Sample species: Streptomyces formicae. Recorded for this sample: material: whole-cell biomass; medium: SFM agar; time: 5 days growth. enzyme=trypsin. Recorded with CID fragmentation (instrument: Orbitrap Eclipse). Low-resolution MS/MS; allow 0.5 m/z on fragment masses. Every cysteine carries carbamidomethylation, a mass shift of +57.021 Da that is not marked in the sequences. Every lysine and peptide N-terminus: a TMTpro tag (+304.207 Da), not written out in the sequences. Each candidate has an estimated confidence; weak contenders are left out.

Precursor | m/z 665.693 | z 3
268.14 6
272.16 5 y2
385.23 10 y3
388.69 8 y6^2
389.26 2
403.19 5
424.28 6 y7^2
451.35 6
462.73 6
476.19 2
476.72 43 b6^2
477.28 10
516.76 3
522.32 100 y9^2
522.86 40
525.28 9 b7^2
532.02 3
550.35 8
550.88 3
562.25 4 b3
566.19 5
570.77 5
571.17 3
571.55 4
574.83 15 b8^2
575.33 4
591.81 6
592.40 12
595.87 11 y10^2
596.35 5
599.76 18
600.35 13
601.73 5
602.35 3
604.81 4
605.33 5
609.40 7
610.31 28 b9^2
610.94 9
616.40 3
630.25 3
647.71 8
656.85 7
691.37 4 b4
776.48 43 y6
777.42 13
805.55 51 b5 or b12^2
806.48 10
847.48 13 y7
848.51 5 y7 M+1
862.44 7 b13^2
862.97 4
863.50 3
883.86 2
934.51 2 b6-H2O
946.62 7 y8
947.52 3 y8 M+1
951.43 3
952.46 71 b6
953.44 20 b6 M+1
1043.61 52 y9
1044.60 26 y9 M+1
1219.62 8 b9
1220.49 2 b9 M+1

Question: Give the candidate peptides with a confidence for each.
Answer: AADENFPVAPFFLPR [99%]